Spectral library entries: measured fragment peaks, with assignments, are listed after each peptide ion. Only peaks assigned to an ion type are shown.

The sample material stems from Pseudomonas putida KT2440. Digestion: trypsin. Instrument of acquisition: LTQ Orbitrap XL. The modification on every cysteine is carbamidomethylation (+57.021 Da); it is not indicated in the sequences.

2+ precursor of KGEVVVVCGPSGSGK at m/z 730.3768
<pre>
	1331.657 [25] <y14>
	1046.525 [63] <y11>
	947.461 [72] <y10>
	848.391 [80] <y9>
	749.326 [58] <y8>
	721.870 [15] <p-NH3 2+>
	612.370 [34] <b6>
	589.292 [40] <y7>
	513.300 [46] <b5>
	315.164 [7] <b3>
	129.102 [100] <y1-H2O>
</pre>
Confidence: 90%